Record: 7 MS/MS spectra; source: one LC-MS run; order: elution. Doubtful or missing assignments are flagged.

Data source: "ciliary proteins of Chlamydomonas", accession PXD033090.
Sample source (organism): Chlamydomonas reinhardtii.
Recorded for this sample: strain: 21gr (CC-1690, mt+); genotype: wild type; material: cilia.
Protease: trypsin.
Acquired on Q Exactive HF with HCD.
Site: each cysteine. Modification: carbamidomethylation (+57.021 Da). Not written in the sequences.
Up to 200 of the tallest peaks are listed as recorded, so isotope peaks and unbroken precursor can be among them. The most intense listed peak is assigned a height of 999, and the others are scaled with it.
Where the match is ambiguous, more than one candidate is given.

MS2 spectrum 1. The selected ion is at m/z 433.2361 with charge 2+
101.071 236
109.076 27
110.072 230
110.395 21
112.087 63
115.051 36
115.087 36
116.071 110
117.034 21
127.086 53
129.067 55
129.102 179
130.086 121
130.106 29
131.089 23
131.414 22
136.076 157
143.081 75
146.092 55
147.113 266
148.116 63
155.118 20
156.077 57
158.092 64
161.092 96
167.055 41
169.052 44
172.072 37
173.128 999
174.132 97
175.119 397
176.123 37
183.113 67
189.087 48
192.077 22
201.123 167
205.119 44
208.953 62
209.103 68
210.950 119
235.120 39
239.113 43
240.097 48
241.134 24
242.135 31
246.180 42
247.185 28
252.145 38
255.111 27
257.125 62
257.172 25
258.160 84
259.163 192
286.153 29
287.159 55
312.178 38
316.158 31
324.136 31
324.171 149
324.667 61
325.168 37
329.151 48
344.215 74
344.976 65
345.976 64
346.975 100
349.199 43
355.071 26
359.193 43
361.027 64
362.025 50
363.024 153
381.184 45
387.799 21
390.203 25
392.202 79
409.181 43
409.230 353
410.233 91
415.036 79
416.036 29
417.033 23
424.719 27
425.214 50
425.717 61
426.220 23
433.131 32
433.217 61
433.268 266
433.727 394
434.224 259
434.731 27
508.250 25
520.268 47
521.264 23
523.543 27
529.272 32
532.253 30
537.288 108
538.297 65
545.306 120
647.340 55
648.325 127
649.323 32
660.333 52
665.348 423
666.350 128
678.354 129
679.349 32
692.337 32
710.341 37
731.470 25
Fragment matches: 101.071 = immonium Q, 110.072 = immonium H, 112.087 = immonium R-17, 158.092 = y1-17, 173.128 = a2, 174.132 = a2 M+1, 175.119 = y1, 176.123 = y1 M+1, 183.113 = b2-18, 201.123 = b2, 312.178 = y2, 324.667 = y5-17^2, 325.168 = y5-17^2 M+1, 392.202 = y3-17, 409.230 = y3, 410.233 = y3 M+1, 424.719 = parent-17^2, 537.288 = y4, 648.325 = y5-17, 649.323 = y5-17 M+1, 665.348 = y5, 666.350 = y5 M+1
Sequence: TVQQPHR
Estimated confidence: 85%
Not ruled out: something unlisted - 15%
Modifications: none
Elemental formula: C36H60N14O11
Precursor error: +1.2 ppm

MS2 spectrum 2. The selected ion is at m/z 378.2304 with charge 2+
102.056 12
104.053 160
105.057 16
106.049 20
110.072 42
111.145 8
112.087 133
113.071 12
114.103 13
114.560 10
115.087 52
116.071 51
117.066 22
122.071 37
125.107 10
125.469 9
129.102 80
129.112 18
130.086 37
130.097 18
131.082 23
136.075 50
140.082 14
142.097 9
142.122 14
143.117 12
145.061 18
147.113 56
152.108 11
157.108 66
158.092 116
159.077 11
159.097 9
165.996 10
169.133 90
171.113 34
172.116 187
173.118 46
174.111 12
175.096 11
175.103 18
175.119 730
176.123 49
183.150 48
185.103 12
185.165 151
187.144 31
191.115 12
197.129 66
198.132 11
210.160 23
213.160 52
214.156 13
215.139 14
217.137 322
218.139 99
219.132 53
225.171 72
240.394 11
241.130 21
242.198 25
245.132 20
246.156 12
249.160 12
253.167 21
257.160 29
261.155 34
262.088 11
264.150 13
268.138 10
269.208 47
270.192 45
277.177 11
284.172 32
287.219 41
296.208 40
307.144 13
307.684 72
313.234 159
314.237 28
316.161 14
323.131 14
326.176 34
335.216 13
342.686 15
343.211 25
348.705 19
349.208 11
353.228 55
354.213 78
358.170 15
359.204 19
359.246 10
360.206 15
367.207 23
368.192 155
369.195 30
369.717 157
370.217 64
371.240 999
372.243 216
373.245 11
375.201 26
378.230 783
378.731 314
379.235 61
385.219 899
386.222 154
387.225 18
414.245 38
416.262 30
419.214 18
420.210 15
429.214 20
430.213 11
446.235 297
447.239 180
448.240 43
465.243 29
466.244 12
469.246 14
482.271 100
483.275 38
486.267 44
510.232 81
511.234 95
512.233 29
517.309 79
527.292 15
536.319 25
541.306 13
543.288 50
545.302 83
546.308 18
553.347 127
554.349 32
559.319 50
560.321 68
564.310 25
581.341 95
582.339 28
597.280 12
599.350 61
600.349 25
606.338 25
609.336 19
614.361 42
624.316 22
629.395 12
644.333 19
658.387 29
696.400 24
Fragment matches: no assignments
Sequence: unknown

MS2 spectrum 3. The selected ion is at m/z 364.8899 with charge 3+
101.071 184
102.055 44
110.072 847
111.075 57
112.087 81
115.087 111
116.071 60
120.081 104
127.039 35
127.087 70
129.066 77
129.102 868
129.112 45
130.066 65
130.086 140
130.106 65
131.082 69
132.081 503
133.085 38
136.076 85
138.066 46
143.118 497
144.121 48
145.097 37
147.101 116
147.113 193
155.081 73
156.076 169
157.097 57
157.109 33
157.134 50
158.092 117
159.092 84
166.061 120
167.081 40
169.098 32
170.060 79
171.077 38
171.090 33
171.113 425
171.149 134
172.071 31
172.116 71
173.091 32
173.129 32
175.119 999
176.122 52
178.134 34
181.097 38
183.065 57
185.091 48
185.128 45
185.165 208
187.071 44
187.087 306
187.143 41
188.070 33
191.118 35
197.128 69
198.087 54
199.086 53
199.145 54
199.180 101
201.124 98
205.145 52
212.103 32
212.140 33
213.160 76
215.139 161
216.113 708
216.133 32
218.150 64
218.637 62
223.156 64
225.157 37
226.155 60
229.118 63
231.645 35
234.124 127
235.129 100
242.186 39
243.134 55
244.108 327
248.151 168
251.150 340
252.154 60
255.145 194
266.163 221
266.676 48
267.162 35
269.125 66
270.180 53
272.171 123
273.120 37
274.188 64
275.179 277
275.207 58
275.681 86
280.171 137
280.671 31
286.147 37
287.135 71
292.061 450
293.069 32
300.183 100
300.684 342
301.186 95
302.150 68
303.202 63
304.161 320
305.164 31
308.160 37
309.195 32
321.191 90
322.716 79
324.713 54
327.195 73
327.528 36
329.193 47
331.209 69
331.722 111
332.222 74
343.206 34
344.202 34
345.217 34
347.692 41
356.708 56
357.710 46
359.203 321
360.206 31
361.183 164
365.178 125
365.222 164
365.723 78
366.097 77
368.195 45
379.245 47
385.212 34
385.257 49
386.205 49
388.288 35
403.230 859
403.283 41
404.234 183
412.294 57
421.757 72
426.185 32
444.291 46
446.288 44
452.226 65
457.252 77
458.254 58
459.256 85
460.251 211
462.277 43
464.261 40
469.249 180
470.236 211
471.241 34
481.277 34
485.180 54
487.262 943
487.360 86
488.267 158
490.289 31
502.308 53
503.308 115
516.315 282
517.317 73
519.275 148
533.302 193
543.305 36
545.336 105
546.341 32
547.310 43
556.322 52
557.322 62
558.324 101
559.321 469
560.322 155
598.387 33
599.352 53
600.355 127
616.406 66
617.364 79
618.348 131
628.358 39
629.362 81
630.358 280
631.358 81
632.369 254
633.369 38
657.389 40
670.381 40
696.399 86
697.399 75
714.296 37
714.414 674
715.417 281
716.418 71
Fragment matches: 102.055 = immonium E, 110.072 = immonium H, 111.075 = immonium H M+1, 112.087 = immonium R-17, 129.112 = immonium R, 157.109 = y1-18, 158.092 = y1-17, 175.119 = y1, 176.122 = y1 M+1, 223.156 = a2, 251.150 = b2, 252.154 = b2 M+1, 280.171 = b5-18^2, 280.671 = b5-18^2 M+1, 287.135 = y2-17, 300.183 = y5-18^2, 304.161 = y2, 305.164 = y2 M+1, 327.195 = y8^3, 327.528 = y8^3 M+1, 379.245 = b3, 386.205 = y3-17, 403.230 = y3, 404.234 = y3 M+1, 421.757 = y7^2, 464.261 = internal-HKPT, 490.289 = y8^2, 516.315 = y4, 517.317 = y4 M+1, 599.352 = y5-18, 617.364 = y5, 696.399 = y6-18, 697.399 = y6-18 M+1, 714.414 = y6, 715.417 = y6 M+1, 716.418 = y6 M+2
Sequence: LHKPTIVER
Estimated confidence: 99%
Not ruled out: nothing close
Modifications: none
Elemental formula: C49H85N15O13
Precursor error: +2.5 ppm

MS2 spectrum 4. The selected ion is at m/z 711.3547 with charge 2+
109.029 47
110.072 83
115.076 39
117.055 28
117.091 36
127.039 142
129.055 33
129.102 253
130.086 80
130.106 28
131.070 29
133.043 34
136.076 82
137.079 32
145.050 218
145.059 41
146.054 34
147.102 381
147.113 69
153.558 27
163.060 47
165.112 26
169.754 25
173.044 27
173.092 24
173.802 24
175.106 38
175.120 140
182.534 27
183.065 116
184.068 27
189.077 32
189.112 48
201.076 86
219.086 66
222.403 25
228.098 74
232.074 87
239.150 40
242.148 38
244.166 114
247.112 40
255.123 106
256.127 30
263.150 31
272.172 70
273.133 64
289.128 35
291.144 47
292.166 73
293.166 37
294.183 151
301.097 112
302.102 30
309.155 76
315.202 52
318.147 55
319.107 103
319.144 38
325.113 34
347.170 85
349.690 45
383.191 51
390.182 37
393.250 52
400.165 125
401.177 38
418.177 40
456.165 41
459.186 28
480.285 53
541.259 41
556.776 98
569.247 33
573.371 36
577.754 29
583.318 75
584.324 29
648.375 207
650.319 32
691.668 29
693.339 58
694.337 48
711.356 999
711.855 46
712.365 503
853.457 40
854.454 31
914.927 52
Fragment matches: 110.072 = immonium H, 129.102 = y1-18, 130.086 = y1-17, 130.106 = y1-18 M+1, 133.043 = immonium C(cam), 147.113 = y1, 244.166 = y2, 301.097 = b3-18, 302.102 = b3-18 M+1, 315.202 = y3, 319.107 = b3, 456.165 = b4, 541.259 = a5, 569.247 = b5, 583.318 = y6, 584.324 = y6 M+1, 853.457 = y9, 854.454 = y9 M+1
Sequence: ASCHIAQAPGNAPK
Estimated confidence: 80%
Not ruled out: something unlisted - 20%

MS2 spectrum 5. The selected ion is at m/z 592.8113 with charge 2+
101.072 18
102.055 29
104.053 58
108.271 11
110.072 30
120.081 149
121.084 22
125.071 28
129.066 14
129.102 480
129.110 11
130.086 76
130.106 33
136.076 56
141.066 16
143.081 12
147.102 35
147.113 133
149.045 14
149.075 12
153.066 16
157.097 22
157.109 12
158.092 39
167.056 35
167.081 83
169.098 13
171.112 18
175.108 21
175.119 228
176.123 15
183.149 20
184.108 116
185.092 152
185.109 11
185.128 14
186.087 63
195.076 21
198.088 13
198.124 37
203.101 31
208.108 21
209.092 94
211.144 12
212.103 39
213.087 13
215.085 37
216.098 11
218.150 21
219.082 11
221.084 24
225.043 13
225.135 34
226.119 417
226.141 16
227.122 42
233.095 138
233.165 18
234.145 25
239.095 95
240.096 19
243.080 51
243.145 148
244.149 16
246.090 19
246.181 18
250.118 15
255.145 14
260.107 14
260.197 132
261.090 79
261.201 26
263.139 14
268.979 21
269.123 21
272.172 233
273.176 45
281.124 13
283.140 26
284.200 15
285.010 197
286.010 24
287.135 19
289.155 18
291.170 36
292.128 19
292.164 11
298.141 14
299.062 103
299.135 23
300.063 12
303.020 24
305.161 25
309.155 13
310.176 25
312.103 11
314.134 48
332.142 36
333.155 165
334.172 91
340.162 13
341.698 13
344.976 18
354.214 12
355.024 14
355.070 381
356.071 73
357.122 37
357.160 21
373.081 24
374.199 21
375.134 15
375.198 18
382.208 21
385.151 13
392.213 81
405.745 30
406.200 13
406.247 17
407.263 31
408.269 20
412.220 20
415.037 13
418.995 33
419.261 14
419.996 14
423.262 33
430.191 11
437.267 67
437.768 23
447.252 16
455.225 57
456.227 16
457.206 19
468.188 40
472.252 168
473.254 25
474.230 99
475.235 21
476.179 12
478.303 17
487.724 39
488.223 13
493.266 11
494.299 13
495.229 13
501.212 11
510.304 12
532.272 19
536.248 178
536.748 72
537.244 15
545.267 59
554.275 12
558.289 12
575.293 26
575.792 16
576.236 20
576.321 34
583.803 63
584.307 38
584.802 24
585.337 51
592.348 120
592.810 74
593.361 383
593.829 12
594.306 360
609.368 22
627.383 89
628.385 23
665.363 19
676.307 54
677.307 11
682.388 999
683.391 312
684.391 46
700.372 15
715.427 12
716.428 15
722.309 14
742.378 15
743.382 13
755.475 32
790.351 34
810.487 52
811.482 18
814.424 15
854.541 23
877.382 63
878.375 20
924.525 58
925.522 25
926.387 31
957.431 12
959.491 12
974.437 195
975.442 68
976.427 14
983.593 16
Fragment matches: 102.055 = a1, 104.053 = immonium M, 157.109 = y1-18, 158.092 = y1-17, 175.119 = y1, 176.123 = y1 M+1, 233.095 = a2, 243.080 = b2-18, 261.090 = b2, 287.135 = y2-17, 292.128 = b5-17^2, 298.141 = internal-PAE, 341.698 = y6^2, 357.122 = b3-18, 375.134 = b3, 405.745 = y7^2, 406.247 = y7^2 M+1, 455.225 = y4-17, 456.227 = y4-17 M+1, 472.252 = y4, 473.254 = y4 M+1, 583.803 = parent-18^2, 584.307 = parent-18^2 M+1, 585.337 = y5, 592.810 = parent^2, 665.363 = y6-17, 682.388 = y6, 683.391 = y6 M+1, 684.391 = y6 M+2, 810.487 = y7, 924.525 = y8, 925.522 = y8 M+1
Sequence: EMNKPLPAER
Estimated confidence: 95%
Not ruled out: nothing close
Modifications: none
Elemental formula: C50H85N15O16S
Precursor error: +5.1 ppm
Further peaks fit a co-eluting peptide: TTEVKPGQVVK (2+), giving 147.113 = y1, 203.101 = b2, 246.181 = y2, 627.383 = y6, 755.475 = y7, 854.541 = y8, 983.593 = y9

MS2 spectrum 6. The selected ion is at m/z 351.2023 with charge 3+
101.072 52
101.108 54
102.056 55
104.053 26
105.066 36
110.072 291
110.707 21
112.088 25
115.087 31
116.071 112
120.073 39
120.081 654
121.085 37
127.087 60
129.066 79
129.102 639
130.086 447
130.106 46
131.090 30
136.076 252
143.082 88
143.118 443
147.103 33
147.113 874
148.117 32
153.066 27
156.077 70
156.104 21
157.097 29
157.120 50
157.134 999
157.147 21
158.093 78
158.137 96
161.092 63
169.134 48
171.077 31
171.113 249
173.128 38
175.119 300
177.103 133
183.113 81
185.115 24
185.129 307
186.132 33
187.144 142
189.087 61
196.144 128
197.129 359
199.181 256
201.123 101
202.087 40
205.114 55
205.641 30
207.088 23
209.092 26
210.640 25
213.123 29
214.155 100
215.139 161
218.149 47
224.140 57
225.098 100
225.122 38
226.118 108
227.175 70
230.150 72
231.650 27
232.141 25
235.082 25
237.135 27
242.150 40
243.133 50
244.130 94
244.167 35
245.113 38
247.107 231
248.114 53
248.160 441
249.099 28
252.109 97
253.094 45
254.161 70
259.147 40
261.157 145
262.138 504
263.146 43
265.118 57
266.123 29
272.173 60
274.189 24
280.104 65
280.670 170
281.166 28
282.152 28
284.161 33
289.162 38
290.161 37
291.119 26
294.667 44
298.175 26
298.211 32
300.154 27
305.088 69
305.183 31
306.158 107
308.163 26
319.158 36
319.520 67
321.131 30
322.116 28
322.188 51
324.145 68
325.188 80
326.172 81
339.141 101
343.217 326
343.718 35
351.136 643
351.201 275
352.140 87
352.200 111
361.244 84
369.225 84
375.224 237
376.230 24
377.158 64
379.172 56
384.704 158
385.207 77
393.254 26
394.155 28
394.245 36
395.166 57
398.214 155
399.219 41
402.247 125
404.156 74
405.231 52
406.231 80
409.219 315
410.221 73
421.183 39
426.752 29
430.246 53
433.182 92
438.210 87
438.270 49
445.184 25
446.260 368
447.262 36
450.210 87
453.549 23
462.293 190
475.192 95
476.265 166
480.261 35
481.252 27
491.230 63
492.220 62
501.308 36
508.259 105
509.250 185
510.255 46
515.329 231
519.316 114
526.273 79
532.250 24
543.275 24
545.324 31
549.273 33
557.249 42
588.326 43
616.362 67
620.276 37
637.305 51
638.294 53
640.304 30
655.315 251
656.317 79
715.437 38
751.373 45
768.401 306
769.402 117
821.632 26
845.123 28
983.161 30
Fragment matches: 101.072 = immonium Q, 101.108 = immonium K, 102.056 = immonium E, 110.072 = immonium H, 129.102 = y1-18, 130.086 = y1-17, 130.106 = y1-18 M+1, 131.090 = y1-17 M+1, 143.118 = a2, 147.113 = y1, 148.117 = y1 M+1, 171.113 = b2, 244.130 = y2-17, 261.157 = y2, 298.211 = internal-AIL, 319.158 = y5-18^2, 351.201 = parent^3, 377.158 = internal-EQH-18, 384.704 = y6^2, 385.207 = y6^2 M+1, 395.166 = internal-EQH, 398.214 = y3, 399.219 = y3 M+1, 508.259 = y4-18, 509.250 = y4-17, 510.255 = y4-17 M+1, 526.273 = y4, 637.305 = y5-18, 638.294 = y5-17, 655.315 = y5, 656.317 = y5 M+1, 751.373 = y6-17, 768.401 = y6, 769.402 = y6 M+1
Sequence: VAILEQHNK
Estimated confidence: 99%
Not ruled out: nothing close
Modifications: none
Elemental formula: C46H78N14O14
Precursor error: +2.7 ppm
Protein match: Dynein regulatory complex subunit 3 (DRC3, A8IVX2)
Location: 289-297
Further peaks fit a co-eluting peptide: NSHVAVAIDK (3+), giving 262.138 = y2, 339.141 = b3, 375.224 = y3, 438.210 = b4, 446.260 = y4, 715.437 = y7

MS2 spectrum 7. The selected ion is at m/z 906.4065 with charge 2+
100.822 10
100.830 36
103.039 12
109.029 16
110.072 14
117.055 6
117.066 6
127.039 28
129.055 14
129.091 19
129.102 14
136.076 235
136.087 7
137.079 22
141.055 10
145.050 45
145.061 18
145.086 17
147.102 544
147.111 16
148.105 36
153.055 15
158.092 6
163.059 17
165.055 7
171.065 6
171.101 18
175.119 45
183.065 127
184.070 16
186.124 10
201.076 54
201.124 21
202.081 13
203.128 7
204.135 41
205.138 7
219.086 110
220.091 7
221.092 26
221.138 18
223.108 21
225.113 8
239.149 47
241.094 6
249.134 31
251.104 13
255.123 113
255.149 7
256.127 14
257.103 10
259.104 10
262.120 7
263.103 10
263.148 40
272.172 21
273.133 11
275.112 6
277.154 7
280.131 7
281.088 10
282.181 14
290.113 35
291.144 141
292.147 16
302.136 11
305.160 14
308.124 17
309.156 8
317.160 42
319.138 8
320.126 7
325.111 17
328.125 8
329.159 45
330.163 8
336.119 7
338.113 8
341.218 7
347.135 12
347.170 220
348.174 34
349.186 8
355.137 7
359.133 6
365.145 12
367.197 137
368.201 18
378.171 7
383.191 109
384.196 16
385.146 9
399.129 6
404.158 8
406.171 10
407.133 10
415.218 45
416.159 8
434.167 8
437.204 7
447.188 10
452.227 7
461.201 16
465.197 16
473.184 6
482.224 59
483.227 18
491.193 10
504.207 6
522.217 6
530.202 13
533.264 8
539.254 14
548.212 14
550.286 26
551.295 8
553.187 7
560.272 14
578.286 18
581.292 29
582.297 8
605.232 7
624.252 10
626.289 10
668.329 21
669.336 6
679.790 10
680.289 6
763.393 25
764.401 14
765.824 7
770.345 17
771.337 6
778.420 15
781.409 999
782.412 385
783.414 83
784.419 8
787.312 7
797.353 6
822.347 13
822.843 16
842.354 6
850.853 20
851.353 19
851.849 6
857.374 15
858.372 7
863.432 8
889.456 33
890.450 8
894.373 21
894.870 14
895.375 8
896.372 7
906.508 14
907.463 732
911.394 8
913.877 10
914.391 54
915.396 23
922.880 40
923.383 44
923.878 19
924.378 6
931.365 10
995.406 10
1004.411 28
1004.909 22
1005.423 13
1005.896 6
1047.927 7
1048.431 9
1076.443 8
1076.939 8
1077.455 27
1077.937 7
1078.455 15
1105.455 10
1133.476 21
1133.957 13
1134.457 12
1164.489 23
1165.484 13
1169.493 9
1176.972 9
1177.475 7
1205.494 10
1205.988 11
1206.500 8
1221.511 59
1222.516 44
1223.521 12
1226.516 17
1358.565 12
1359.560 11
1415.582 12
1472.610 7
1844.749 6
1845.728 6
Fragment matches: no assignments
Sequence: unassigned